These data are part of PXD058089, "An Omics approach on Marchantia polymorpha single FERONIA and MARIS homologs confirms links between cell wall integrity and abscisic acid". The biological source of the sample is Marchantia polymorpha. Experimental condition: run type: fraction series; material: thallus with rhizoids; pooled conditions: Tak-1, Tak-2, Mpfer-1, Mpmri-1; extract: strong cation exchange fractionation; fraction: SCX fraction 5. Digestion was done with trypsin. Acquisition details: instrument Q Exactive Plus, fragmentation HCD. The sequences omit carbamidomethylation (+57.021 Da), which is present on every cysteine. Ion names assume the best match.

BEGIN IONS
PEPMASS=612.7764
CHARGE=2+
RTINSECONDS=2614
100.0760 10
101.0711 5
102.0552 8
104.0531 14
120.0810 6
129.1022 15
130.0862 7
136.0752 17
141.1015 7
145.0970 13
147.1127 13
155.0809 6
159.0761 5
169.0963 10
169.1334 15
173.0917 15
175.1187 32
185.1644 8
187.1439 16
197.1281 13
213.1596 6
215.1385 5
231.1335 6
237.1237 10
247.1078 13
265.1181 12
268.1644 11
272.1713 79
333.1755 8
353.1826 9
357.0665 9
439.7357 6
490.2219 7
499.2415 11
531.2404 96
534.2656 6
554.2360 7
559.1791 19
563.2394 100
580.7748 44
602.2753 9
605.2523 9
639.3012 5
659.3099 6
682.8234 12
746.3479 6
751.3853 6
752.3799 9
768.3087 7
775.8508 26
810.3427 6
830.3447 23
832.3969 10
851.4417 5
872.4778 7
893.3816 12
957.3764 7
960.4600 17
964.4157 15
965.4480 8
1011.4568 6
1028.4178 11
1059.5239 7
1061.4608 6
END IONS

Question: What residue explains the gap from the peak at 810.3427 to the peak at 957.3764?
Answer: Subtraction gives 147.0337, which matches the residue mass of methionine (M) with oxidation (147.0354).

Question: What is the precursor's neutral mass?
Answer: Result 1223.538 Da; calc: (m/z − 1.00728) × 2.

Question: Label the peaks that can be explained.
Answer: [(175.1187, "y1+ +R"), (534.2656, "y4+ +LMD"), (810.3427, "y6+ +M[+15.9949]E"), (957.3764, "y7+ +M[+15.9949]"), (1028.4178, "y8+ +A"), (563.2394, "y9++ +P"), (197.1281, "b2+ +VP"), (268.1644, "b3+ +A"), (746.3479, "y6-CH4SO+"), (893.3816, "y7-CH4SO+"), (964.4157, "y8-CH4SO+"), (531.2404, "y9-CH4SO++"), (554.2360, "y9-H2O++"), (169.1334, "a2+"), (580.7748, "precursor-CH4SO++"), (102.0552, "Imm-E"), (104.0531, "Imm-M")]

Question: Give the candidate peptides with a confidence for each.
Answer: VPAM[+15.9949]M[+15.9949]ELMDR
How sure: 90%
Other contenders: VPAM[+15.9949]MELM[+15.9949]DR 5%

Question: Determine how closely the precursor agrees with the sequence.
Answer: theoretical_mz=612.7747; error=+2.8 ppm.

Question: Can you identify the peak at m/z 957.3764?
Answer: m/z 957.3764: y7+, the last 7 residues (MMELMDR), charge 1+.